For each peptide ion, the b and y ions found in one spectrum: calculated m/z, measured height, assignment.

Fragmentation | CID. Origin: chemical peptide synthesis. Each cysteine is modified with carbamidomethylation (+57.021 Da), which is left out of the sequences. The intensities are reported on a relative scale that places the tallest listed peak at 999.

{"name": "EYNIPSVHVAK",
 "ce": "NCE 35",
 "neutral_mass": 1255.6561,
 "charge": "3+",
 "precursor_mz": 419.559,
 "mass": [369.219, 482.782, 320.692, 425.761, 564.314, 737.430, 293.113, 520.240, 520.264, 640.378, 147.113, 555.783, 553.346, 227.642, 277.176, 454.277, 704.325, 317.218, 218.150, 159.113, 617.293],
 "rel_int": [999, 31, 12, 11, 9, 6, 4, 2, 2, 2, 1, 1, 1, 1, 1, 1, 1, 1, 1, 1, 1],
 "ann": ["y7^2+", "y9^2+", "y6^2+", "y8^2+", "y10^2+", "y7", "b2", "b4", "b9^2+", "y6", "y1", "b10^2+", "y5", "y4^2+", "y5^2+", "y4", "b6", "y3", "y2", "y3^2+", "b5"]}

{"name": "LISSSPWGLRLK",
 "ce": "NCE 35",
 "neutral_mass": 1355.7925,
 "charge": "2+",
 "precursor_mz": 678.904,
 "mass": [869.536, 565.819, 1130.632, 956.568, 622.362, 435.271, 586.404, 416.298, 1043.600, 522.303, 772.483, 1097.610, 227.175, 1210.694, 488.271, 478.787, 941.509, 529.382, 314.207, 605.851, 828.425, 549.309, 401.239, 771.404, 260.197, 585.324, 386.745, 1243.716],
 "rel_int": [999, 917, 520, 467, 306, 213, 205, 197, 147, 105, 100, 97, 94, 93, 93, 86, 85, 80, 59, 54, 46, 41, 35, 30, 27, 27, 16, 8],
 "ann": ["y7", "y10^2+", "y10", "y8", "y11^2+", "y7^2+", "y5", "y3", "y9", "y9^2+", "y6", "b10", "b2", "b11", "b5", "y8^2+", "b9", "y4", "b3", "b11^2+", "b8", "b10^2+", "b4", "b7", "y2", "b6", "y6^2+", "y11"]}

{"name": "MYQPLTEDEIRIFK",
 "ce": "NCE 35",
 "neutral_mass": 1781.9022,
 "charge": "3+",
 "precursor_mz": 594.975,
 "mass": [680.877, 744.906, 745.371, 826.438, 423.170, 295.111, 575.809, 632.351, 525.285, 688.829, 460.764, 818.906, 633.307, 805.493, 563.366, 294.181, 338.729, 520.222, 676.450, 407.265, 920.520, 978.424, 734.354, 863.397, 282.187, 1150.610, 204.136, 1360.747, 1049.563, 1263.694, 1107.466, 1220.550],
 "rel_int": [999, 639, 639, 324, 102, 97, 39, 16, 14, 13, 13, 8, 7, 7, 7, 6, 4, 4, 3, 3, 2, 2, 2, 2, 1, 1, 1, 1, 1, 1, 1, 1],
 "ann": ["y11^2+", "y12^2+", "b12^2+", "y13^2+", "b3", "b2", "y9^2+", "y10^2+", "y8^2+", "b11^2+", "y7^2+", "b13^2+", "b5", "y6", "y4", "y2", "y5^2+", "b4", "y5", "y3", "y7", "b8", "b6", "b7", "y4^2+", "y9", "y3^2+", "y11", "y8", "y10", "b9", "b10"]}

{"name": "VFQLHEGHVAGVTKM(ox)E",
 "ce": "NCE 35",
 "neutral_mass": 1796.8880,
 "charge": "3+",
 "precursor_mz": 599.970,
 "mass": [524.238, 524.272, 559.791, 751.365, 474.738, 776.383, 752.407, 680.328, 655.812, 712.354, 588.301, 850.434, 948.469, 637.836, 375.203, 522.761, 688.359, 754.388, 295.096, 247.144, 625.346, 623.307, 425.721, 494.250, 849.917, 376.186, 423.191, 488.287, 825.925, 1274.664, 811.410, 1044.514, 313.176, 406.208, 1118.574, 1047.537, 987.493, 212.099, 1173.557, 1503.807],
 "rel_int": [999, 999, 775, 697, 660, 614, 590, 566, 396, 364, 304, 189, 170, 153, 152, 137, 129, 112, 103, 96, 90, 70, 61, 52, 49, 46, 45, 44, 37, 30, 24, 16, 14, 14, 9, 7, 7, 6, 4, 1],
 "ann": ["y4", "b9^2+", "b10^2+", "y7", "b8^2+", "y14^2+", "b14^2+", "y6", "y12^2+", "y13^2+", "b11^2+", "y8", "b8", "b12^2+", "b3", "y10^2+", "b13^2+", "b6", "y2", "b2", "b5", "y5", "y8^2+", "y9^2+", "y15^2+", "y7^2+", "y3", "b4", "b15^2+", "b12", "b7", "y10", "b5^2+", "b7^2+", "b10", "b9", "y9", "y3^2+", "y11", "b14"]}

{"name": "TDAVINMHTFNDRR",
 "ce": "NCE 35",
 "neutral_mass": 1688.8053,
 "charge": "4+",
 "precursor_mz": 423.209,
 "mass": [491.918, 492.234, 435.216, 468.238, 652.320, 530.260, 217.082, 595.778, 404.707, 397.521, 288.119, 538.756, 473.236, 387.187, 166.114, 359.507, 701.854, 270.140, 331.220, 187.435, 315.827, 175.119, 707.358, 500.271, 680.304, 354.183, 505.905, 614.314, 565.769, 622.790, 446.247, 745.355, 236.458, 280.649, 737.373, 808.406, 882.414],
 "rel_int": [999, 999, 373, 209, 150, 142, 114, 79, 72, 35, 31, 28, 25, 24, 18, 16, 15, 15, 11, 9, 7, 6, 5, 5, 5, 4, 3, 3, 2, 2, 1, 1, 1, 1, 1, 1, 1],
 "ann": ["y12^3+", "b9^2+", "y10^3+", "y11^3+", "y10^2+", "y13^3+", "b2", "y9^2+", "y6^2+", "y9^3+", "b3", "y8^2+", "y7^2+", "b4", "y2^2+", "y8^3+", "y11^2+", "y6^3+", "y2", "y4^3+", "y7^3+", "y1", "y5", "b5", "b12^2+", "y5^2+", "b13^3+", "b6", "b10^2+", "b11^2+", "y3", "b7", "y5^3+", "y4^2+", "y12^2+", "y6", "b8"]}

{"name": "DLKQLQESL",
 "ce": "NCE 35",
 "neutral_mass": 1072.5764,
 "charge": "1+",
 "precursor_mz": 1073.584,
 "mass": [958.557, 855.457, 845.473, 942.489, 726.414, 598.356, 485.272, 717.378, 357.213, 589.319, 476.235, 348.177],
 "rel_int": [999, 685, 619, 587, 370, 351, 326, 195, 57, 54, 37, 10],
 "ann": ["y8", "b7", "y7", "b8", "b6", "b5", "b4", "y6", "b3", "y5", "y4", "y3"]}

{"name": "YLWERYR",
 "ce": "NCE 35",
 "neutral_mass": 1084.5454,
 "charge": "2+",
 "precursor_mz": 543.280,
 "mass": [494.283, 405.206, 809.405, 461.748, 338.182, 748.378, 911.441, 277.155, 175.119, 592.277, 623.326, 463.234, 922.489, 312.167, 456.224],
 "rel_int": [999, 857, 623, 551, 533, 525, 492, 377, 301, 252, 249, 197, 39, 38, 14],
 "ann": ["y3", "y5^2+", "y5", "y6^2+", "y2", "b5", "b6", "b2", "y1", "b4", "y4", "b3", "y6", "y4^2+", "b6^2+"]}

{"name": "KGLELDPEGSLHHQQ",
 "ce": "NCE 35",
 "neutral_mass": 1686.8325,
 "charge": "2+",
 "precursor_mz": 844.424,
 "mass": [771.389, 1032.486, 656.361, 780.376, 574.260, 707.360, 1276.653, 412.194, 806.390, 549.253, 882.457, 1413.712, 1147.513, 1139.594, 541.334, 749.369, 428.250, 1260.597, 751.865, 468.220, 1559.745, 753.414, 275.135, 1026.510, 470.243, 662.337, 939.478, 695.323, 1541.771, 570.301, 1389.639, 377.211, 299.208, 935.433],
 "rel_int": [999, 975, 784, 294, 273, 165, 153, 112, 108, 88, 80, 79, 79, 66, 61, 60, 51, 48, 41, 30, 27, 26, 25, 24, 22, 21, 19, 18, 15, 12, 10, 7, 7, 6],
 "ann": ["b14^2+", "y9", "b6", "y14^2+", "y10^2+", "b13^2+", "b12", "y3", "y7", "y4", "b8", "b13", "y10", "b11", "b5", "y6", "b4", "y11", "y13^2+", "y8^2+", "y14", "b7", "y2", "b10", "b9^2+", "y5", "b9", "y12^2+", "b14", "b11^2+", "y12", "b7^2+", "b3", "y8"]}

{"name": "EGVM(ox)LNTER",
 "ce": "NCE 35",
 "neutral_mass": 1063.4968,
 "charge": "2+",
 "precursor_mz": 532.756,
 "mass": [519.252, 632.336, 405.209, 390.189, 779.372, 439.724, 304.162, 175.119, 286.140, 433.175, 546.259, 468.234, 187.071, 660.302, 890.392, 761.350, 878.440, 935.461],
 "rel_int": [999, 999, 518, 433, 275, 269, 214, 92, 44, 42, 34, 29, 27, 19, 13, 11, 11, 3],
 "ann": ["y4", "y5", "y3", "y6^2+", "y6", "y7^2+", "y2", "y1", "b3", "b4", "b5", "y8^2+", "b2", "b6", "b8", "b7", "y7", "y8"]}